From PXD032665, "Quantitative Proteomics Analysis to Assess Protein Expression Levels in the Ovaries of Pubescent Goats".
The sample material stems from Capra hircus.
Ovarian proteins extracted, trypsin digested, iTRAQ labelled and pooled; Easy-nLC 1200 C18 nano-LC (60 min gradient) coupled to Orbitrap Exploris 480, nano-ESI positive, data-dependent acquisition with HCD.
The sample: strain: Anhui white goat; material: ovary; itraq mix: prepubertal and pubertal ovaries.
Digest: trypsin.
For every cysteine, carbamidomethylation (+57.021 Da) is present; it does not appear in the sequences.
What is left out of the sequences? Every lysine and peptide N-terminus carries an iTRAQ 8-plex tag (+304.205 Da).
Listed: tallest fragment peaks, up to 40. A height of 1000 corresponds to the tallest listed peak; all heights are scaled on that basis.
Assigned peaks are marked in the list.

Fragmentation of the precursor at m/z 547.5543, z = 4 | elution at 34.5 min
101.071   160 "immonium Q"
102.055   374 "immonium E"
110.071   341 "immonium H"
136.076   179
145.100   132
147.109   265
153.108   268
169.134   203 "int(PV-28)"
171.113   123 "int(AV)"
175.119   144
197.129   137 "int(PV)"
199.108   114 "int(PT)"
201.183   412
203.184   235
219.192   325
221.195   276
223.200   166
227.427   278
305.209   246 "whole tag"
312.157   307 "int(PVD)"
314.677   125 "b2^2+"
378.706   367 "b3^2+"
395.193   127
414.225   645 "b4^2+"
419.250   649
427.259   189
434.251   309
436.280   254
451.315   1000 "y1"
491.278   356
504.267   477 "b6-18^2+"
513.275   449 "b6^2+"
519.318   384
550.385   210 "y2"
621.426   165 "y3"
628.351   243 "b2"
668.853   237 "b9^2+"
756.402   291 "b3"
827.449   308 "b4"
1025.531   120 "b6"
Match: WHQAPTPVDTEAVK (confidence 0.99)
Modified residues: only the fixed ones; Calculated mass: 2186.1945 Da; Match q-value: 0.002; Protein match: Dystonin (DST, A0A452G6L7); Position in protein: 4465-4478; Taxon: Capra hircus; Neutral mass: 2186.188 Da; Residues the ladder does not order: W1-H2, P5-T6, P7-D9, T10-E11